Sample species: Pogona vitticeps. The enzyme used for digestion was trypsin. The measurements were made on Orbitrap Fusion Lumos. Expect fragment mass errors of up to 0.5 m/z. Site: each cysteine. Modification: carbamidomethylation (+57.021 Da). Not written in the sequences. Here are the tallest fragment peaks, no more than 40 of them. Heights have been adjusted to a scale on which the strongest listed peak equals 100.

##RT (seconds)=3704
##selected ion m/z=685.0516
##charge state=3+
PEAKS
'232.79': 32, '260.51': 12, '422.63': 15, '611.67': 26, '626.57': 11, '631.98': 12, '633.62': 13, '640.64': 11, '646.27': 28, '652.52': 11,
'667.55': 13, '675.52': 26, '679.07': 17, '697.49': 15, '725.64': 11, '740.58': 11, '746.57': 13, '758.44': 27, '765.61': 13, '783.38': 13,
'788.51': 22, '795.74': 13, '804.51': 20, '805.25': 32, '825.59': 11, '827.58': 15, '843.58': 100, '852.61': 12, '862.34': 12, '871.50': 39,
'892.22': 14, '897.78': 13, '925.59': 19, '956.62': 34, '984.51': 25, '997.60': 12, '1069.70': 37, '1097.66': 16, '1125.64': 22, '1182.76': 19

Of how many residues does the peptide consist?
20 residues in total.

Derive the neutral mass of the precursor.
(m/z − 1.00728) × 3 = 2052.133 Da.

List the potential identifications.
1. CVADPGTGLILLPLTDKAAK: 99%

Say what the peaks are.
631.98 = y19+++, 679.07 = parent-H2O+++, 746.57 = y7, 758.44 = b8, 795.74 = y16-H2O++, 804.51 = y16++, 825.59 = y8-H2O, 843.58 = y8, 862.34 = y17++, 871.50 = b9, 897.78 = y18++, 956.62 = y9, 984.51 = b10, 1069.70 = y10, 1097.66 = b11, 1182.76 = y11

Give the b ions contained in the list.
b8, b9, b10 and b11.

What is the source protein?
Plectin isoform X1 (PLEC, A0A6J0ULI9), residues 3028 to 3047.

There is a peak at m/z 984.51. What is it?
At m/z 984.51 the ion is b10, which denotes the first 10 residues (CVADPGTGLI), charge 1+.

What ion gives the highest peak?
The ion y8 accounts for m/z 843.58: the last 8 residues (PLTDKAAK), charge 1+.